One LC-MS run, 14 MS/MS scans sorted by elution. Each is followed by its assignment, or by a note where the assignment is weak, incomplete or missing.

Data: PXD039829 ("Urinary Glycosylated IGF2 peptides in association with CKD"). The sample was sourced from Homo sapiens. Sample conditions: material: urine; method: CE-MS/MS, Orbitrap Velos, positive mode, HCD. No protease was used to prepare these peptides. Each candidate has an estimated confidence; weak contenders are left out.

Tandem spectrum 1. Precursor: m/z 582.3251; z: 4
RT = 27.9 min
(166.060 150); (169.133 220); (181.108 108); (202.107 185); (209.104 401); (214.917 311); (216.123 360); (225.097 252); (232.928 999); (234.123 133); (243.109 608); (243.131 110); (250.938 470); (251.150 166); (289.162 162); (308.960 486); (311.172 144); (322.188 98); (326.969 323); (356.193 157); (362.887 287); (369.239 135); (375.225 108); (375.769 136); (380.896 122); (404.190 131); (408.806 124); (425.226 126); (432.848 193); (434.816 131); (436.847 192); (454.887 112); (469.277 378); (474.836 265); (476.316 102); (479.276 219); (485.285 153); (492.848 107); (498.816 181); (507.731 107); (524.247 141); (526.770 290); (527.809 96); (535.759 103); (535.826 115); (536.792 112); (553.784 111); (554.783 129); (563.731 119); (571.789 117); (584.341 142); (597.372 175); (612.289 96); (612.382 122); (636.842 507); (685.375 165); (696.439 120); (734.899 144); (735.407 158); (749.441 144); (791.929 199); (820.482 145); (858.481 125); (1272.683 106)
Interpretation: SDLHAHKLRVDPVNFKLLSH, probability 90%
Molecular formula: C105H168N32O28 | Theoretical neutral mass: 2325.2706 Da | Cleavages seen: 9 of 19 | Observed mass: 2325.271 Da
Fragment ions: 225.097 y2-H2O, 243.109 y2, 311.172 internal PVN, 322.188 internal LHA, 356.193 y3, 469.277 y4, 479.276 y8^2, 524.247 b5, 527.809 y9^2, 597.372 y5, 636.842 b11^2, 685.375 b12^2, 734.899 b13^2, 735.407 b13^2 13C, 791.929 b14^2, 858.481 y7, 1272.683 b11

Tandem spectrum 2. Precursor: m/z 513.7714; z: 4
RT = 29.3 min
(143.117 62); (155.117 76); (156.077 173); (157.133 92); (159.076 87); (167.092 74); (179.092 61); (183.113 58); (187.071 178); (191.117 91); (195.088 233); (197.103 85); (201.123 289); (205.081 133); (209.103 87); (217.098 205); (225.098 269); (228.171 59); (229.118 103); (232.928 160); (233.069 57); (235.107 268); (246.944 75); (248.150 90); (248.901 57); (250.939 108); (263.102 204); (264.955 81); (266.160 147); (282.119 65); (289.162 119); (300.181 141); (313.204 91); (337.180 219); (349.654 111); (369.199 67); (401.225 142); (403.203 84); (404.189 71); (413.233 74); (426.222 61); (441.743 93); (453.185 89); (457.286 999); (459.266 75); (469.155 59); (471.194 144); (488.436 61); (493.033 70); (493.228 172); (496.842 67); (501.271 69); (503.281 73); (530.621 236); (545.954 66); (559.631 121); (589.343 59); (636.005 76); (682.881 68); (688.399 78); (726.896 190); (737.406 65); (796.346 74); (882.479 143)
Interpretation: FDLSHGSAQVKGHGKKVADA, probability 90%
Molecular formula: C89H142N28O28 | Theoretical neutral mass: 2051.0548 Da | Cleavages seen: 9 of 19 | Protein: Hemoglobin subunit alpha (HBA1, P69905) | Observed mass: 2051.056 Da
Fragment ions: 187.071 y2-H2O, 205.081 y2, 235.107 a2, 263.102 b2, 282.119 internal SHG, 413.233 y8^2, 441.743 y9^2, 503.281 y5, 530.621 y16^3, 559.631 y17^3, 688.399 y7, 726.896 y15^2, 882.479 y9

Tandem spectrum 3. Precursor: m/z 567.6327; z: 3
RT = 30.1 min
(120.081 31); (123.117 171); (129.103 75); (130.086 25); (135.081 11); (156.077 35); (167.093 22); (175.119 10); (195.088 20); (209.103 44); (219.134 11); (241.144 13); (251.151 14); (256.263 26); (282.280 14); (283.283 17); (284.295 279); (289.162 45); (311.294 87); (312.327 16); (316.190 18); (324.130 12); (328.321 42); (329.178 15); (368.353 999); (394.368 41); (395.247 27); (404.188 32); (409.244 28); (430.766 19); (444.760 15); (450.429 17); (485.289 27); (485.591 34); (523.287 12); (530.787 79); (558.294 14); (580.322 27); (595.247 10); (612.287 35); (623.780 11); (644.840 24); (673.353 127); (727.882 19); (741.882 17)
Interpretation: RQKLGPHAGDVEGHLS, probability 90%
Molecular formula: C72H117N25O23 | Theoretical neutral mass: 1699.8754 Da | Cleavages seen: 7 of 15 | Protein: Apolipoprotein A-IV (APOA4, P06727) | Observed mass: 1699.876 Da
Fragment ions: 219.134 y2, 409.244 b7^2, 444.760 b8^2, 530.787 b10^2, 580.322 b11^2, 644.840 b12^2, 673.353 b13^2, 741.882 b14^2

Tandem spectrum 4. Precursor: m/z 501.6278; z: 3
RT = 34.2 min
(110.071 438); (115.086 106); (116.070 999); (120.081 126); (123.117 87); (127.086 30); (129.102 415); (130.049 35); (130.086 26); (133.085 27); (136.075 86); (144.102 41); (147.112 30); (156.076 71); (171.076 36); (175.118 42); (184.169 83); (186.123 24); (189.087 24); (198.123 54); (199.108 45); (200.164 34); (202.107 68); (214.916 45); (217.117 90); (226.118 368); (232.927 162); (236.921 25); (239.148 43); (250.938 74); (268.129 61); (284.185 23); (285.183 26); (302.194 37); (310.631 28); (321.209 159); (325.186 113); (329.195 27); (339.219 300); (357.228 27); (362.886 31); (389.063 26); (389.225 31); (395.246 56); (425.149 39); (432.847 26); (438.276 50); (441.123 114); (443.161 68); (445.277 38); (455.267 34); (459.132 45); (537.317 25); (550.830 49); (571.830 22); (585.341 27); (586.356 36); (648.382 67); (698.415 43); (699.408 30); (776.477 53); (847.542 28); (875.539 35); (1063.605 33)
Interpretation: VRYTKKVPQVSTP, probability 99%
Molecular formula: C68H115N19O19 | Theoretical neutral mass: 1501.8617 Da | Cleavages seen: 6 of 12 | Protein: Albumin (ALB, P02768) | Observed mass: 1501.862 Da
Fragment ions: 116.070 y1, 120.081 b2-NH3^2, 136.075 Imm-Y, 199.108 y2-H2O, 217.117 y2, 239.148 b2-NH3, 325.186 internal VPQ, 438.276 b7^2, 550.830 b9^2, 648.382 b5, 776.477 b6, 875.539 b7

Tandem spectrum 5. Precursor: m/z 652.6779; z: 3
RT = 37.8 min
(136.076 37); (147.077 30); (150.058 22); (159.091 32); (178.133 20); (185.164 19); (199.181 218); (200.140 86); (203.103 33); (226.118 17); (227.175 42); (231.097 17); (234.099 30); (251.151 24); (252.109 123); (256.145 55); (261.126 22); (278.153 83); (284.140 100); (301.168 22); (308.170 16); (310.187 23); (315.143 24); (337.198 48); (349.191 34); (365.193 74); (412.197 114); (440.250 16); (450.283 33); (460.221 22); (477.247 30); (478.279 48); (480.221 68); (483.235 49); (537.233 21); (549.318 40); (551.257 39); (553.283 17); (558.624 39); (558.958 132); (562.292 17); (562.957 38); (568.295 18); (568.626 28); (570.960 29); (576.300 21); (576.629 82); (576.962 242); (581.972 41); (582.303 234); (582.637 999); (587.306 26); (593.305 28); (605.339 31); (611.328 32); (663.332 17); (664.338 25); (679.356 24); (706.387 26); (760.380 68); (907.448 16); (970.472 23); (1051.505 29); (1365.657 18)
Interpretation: ILGGHLDAKGSFPWQAKM, probability 99%
Molecular formula: C90H138N24O23S | Theoretical neutral mass: 1955.0087 Da | Cleavages seen: 12 of 17 | Observed mass: 1955.012 Da
Fragment ions: 150.058 y1, 159.091 Imm-W, 199.181 a2, 227.175 b2, 261.126 y2-NH3, 278.153 y2, 349.191 y3, 450.283 a5, 460.221 y4-NH3, 477.247 y4, 478.279 b5, 663.332 y5, 706.387 b7, 760.380 y6, 907.448 y7, 1051.505 y9, 1365.657 y12

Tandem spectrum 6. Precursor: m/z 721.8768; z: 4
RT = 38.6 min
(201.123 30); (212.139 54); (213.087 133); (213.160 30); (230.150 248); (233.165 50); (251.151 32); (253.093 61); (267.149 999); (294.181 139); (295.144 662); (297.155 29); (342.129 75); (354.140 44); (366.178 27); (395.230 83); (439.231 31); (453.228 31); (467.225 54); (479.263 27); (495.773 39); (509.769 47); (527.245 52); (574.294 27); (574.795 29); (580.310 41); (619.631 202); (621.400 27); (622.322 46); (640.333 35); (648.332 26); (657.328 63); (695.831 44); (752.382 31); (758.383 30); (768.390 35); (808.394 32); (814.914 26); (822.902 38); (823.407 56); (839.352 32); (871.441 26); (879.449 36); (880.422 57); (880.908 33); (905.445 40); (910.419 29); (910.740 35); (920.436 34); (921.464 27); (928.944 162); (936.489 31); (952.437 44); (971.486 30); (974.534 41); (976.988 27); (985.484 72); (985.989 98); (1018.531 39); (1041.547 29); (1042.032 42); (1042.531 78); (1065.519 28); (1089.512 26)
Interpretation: FFLPDEGKLQHLENELTHDIITKF, probability 60%
Observed mass: 2883.478 Da
Fragment ions: 212.139 internal TK-H2O, 213.087 internal PD, 230.150 internal TK, 251.151 internal HL, 253.093 internal HD, 267.149 a2, 294.181 y2, 295.144 b2, 342.129 internal PDE, 354.140 internal THD, 366.178 internal HDI, 395.230 y3, 467.225 internal LTHD, 479.263 internal HDII, 527.245 internal PDEGK, 621.400 y5, 640.333 internal PDEGKL, 648.332 b11-NH3^2, 974.534 y8

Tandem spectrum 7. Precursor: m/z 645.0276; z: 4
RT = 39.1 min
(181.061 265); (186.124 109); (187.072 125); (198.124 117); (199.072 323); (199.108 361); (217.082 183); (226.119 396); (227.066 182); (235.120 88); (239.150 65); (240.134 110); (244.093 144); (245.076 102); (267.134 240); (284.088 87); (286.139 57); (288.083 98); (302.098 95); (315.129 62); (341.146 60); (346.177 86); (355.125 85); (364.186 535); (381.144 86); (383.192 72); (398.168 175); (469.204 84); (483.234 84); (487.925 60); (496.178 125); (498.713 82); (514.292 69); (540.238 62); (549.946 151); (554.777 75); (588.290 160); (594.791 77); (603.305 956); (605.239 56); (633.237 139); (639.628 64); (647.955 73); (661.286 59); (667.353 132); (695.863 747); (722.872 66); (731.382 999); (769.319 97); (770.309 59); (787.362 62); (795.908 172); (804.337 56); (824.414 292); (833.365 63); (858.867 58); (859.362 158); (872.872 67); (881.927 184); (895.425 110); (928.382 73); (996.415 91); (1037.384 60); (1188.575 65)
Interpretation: EDPQGDAAQKTDTSHHDQDHPTF, probability 90%
Molecular formula: C106H153N33O43 | Theoretical neutral mass: 2576.0800 Da | Cleavages seen: 8 of 22 | Protein: Alpha-1-antitrypsin (SERPINA1, P01009) | Observed mass: 2576.081 Da
Fragment ions: 217.082 a2, 227.066 b2-H2O, 245.076 b2, 267.134 y2, 346.177 y3-H2O, 364.186 y3, 483.234 y4-H2O, 498.713 y8^2, 661.286 y11^2, 769.319 y13^2, 833.365 y14^2, 859.362 y7, 996.415 y8

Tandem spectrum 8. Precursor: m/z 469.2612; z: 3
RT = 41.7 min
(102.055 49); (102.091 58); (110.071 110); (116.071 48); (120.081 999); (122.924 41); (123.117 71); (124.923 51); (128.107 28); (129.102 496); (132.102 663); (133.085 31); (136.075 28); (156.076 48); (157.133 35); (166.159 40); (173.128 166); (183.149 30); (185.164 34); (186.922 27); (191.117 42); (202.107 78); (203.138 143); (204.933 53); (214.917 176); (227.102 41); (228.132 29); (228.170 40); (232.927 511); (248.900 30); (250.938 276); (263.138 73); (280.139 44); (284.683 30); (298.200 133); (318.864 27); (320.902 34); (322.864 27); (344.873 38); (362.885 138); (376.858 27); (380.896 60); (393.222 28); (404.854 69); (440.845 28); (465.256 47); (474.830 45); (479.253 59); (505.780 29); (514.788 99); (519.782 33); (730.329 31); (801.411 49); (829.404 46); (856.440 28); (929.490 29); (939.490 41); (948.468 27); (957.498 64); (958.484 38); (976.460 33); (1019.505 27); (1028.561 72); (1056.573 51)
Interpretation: VKELDRDTVFAL, probability 99%
Molecular formula: C63H104N16O20 | Theoretical neutral mass: 1404.7613 Da | Cleavages seen: 6 of 11 | Protein: Alpha-1-antitrypsin (SERPINA1, P01009) | Observed mass: 1404.762 Da
Fragment ions: 102.055 Imm-E, 120.081 Imm-F, 132.102 y1, 203.138 y2, 228.170 b2, 479.253 b8^2, 519.782 b9-H2O^2, 856.440 b7, 939.490 b8-H2O, 957.498 b8, 1056.573 b9

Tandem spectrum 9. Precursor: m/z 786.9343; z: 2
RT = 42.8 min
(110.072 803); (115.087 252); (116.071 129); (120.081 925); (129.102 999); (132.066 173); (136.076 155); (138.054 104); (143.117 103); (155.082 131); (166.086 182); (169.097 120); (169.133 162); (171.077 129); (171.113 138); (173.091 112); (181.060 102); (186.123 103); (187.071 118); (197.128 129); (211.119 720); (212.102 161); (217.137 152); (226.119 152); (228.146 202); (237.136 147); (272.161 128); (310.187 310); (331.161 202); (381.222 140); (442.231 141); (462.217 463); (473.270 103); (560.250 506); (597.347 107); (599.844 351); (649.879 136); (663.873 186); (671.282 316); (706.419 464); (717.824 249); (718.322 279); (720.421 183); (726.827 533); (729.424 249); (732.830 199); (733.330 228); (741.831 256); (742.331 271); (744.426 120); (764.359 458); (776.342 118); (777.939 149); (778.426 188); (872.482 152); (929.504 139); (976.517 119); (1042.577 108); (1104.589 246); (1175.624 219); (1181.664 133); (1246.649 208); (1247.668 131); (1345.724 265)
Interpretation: ARVAAGAFQGLRQLD, probability 99%
Molecular formula: C68H113N23O20 | Theoretical neutral mass: 1571.8532 Da | Cleavages seen: 12 of 14 | Protein: Leucine-rich alpha-2-glycoprotein (LRG1, P02750) | Observed mass: 1571.854 Da
Fragment ions: 120.081 Imm-F, 211.119 b2-NH3, 228.146 b2, 310.187 b3-NH3, 381.222 b4-NH3, 597.347 b7, 599.844 b12^2, 663.873 b13^2, 720.421 b14^2, 744.426 b8, 777.939 precursor-H2O^2, 778.426 precursor-NH3^2, 872.482 b9, 929.504 b10, 976.517 y8, 1042.577 b11, 1104.589 y10, 1175.624 y11, 1181.664 b12-NH3, 1246.649 y12, 1345.724 y13

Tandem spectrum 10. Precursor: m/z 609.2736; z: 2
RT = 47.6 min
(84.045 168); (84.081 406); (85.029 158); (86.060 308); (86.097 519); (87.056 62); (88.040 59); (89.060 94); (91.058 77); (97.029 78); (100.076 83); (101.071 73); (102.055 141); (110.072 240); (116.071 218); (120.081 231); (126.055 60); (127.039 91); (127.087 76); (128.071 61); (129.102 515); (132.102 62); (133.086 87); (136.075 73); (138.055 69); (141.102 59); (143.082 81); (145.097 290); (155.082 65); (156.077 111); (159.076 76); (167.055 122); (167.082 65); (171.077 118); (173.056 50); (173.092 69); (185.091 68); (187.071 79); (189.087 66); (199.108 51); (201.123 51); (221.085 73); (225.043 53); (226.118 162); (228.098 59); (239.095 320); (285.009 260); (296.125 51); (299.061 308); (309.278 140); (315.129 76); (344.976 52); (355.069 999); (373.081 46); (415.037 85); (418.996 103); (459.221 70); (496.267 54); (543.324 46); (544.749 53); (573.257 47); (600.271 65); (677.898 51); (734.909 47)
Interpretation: AAGTASGEGQSGQP, probability 90%
Molecular formula: C47H76N16O22 | Theoretical neutral mass: 1216.5320 Da | Cleavages seen: 4 of 13 | Protein: E3 ubiquitin-protein ligase TRIM8 (TRIM8, Q9BZR9) | Observed mass: 1216.533 Da
Fragment ions: 84.045 Imm-E-H2O, 101.071 Imm-Q, 102.055 Imm-E, 116.071 y1, 143.082 b2, 226.118 y2-H2O, 459.221 b6, 573.257 y6, 600.271 precursor-H2O^2

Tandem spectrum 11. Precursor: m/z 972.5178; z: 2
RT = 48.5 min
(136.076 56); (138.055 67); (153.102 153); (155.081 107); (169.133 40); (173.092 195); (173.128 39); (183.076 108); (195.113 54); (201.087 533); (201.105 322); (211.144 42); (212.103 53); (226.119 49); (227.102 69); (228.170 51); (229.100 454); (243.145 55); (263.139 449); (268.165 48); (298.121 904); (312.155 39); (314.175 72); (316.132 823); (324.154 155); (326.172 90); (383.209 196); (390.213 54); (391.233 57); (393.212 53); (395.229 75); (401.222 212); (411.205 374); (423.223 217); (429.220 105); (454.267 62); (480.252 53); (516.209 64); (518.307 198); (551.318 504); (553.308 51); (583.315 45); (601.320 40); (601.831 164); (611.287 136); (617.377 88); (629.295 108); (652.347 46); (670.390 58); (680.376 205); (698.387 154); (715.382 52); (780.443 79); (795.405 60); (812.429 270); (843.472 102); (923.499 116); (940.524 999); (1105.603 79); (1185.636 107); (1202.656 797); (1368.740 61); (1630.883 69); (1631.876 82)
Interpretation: EAIPMSIPPEVKFNKPF, probability 99%
Molecular formula: C92H142N20O24S | Theoretical neutral mass: 1943.0227 Da | Cleavages seen: 9 of 16 | Protein: Alpha-1-antitrypsin (SERPINA1, P01009) | Observed mass: 1943.021 Da
Fragment ions: 173.092 a2, 183.076 b2-H2O, 201.087 b2, 263.139 y2, 298.121 internal PMS-H2O, 314.175 b3, 316.132 internal PMS, 324.154 internal PPE, 326.172 internal PEV, 390.213 internal KFN, 391.233 y3, 393.212 b4-H2O, 395.229 internal SIPP, 423.223 internal PPEV, 454.267 internal PEVK, 518.307 internal KFNK, 551.318 internal PPEVK, 553.308 y9^2, 601.831 y10^2, 611.287 b6-H2O, 629.295 b6, 652.347 y5, 698.387 internal PPEVKF, 715.382 internal PEVKFN, 780.443 y6, 1105.603 y9, 1185.636 y10-NH3, 1202.656 y10, 1630.883 y14, 1631.876 y14 13C

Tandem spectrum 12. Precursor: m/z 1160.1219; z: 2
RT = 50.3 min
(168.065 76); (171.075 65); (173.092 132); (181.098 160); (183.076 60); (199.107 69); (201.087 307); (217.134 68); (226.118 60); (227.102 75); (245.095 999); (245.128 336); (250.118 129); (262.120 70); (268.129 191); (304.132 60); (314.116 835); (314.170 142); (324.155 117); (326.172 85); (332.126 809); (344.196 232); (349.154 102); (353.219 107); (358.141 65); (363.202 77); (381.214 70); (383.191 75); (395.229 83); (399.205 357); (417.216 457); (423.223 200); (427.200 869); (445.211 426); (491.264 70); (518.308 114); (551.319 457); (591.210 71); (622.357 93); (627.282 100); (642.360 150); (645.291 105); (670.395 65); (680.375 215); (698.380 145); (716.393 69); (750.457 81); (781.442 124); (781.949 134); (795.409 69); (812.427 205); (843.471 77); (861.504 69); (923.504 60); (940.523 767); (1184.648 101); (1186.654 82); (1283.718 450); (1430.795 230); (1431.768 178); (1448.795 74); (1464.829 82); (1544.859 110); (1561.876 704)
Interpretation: EAIPM(ox)SIPPEVKFNKPFVFL, probability 90%
Molecular formula: C112H171N23O28S | Theoretical neutral mass: 2318.2385 Da | Cleavages seen: 7 of 19 | Protein: Alpha-1-antitrypsin (SERPINA1, P01009) | Observed mass: 2318.229 Da
Fragment ions: 173.092 a2, 183.076 b2-H2O, 201.087 b2, 314.170 b3, 622.357 y5, 627.282 b6-H2O, 645.291 b6, 750.457 y6, 781.442 y13^2, 781.949 y13^2 13C, 1464.829 y12, 1544.859 y13-NH3, 1561.876 y13

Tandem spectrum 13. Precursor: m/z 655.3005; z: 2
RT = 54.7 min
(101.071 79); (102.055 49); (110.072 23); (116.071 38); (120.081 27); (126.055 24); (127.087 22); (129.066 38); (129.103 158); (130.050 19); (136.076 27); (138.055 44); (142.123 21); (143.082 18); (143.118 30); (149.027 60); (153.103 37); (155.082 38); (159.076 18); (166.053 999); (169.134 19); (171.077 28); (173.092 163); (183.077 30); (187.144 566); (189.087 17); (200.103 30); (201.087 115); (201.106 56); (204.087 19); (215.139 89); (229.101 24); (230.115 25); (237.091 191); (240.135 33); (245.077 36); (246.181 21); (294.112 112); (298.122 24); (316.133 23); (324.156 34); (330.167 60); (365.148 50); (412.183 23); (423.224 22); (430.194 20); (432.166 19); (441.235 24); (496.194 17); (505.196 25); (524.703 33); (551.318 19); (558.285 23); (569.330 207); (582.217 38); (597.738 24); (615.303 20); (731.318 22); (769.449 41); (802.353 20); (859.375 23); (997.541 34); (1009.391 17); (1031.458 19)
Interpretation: TIDEKGTEAAGAM(ox), probability 99%
Molecular formula: C52H88N14O23S | Theoretical neutral mass: 1308.5867 Da | Cleavages seen: 6 of 12 | Protein: Alpha-1-antitrypsin (SERPINA1, P01009) | Observed mass: 1308.586 Da
Fragment ions: 101.071 internal AG-CO, 102.055 Imm-E, 129.066 internal AG, 143.082 internal AA, 159.076 internal GT, 166.053 y1, 173.092 y2-CH4SO, 183.077 internal EA-H2O, 187.144 a2, 200.103 internal AAG, 201.087 internal EA, 215.139 b2, 230.115 y3-CH4SO, 237.091 y2, 245.077 internal DE, 294.112 y3, 330.167 b3, 365.148 y4, 430.194 internal DEKG

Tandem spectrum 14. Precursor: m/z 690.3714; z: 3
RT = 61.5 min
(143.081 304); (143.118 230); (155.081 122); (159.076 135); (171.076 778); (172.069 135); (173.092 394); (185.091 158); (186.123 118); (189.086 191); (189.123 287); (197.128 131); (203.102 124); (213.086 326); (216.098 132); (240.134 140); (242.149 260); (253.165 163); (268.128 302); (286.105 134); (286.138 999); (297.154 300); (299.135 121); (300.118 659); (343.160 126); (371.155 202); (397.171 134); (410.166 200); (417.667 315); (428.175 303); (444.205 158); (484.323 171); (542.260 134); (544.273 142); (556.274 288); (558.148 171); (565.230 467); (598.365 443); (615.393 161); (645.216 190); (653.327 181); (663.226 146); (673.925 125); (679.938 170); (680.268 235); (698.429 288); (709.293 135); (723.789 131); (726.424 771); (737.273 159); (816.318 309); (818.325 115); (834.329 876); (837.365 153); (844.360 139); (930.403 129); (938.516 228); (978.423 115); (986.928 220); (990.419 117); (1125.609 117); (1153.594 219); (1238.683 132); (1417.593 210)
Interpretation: LRTLNQPDSQLQLTTGNGL, probability 90%
Molecular formula: C87H149N27O31 | Theoretical neutral mass: 2068.0913 Da | Cleavages seen: 6 of 18 | Protein: Alpha-1-antitrypsin (SERPINA1, P01009) | Observed mass: 2068.092 Da
Fragment ions: 186.123 b3^2, 189.123 y2, 253.165 b2-NH3, 286.138 y3-NH3, 300.118 internal PDS, 343.160 y4-NH3, 428.175 internal QPDS, 444.205 y5-NH3, 484.323 b4, 544.273 y6-H2O, 598.365 b5, 698.429 a6, 726.424 b6, 1153.594 b10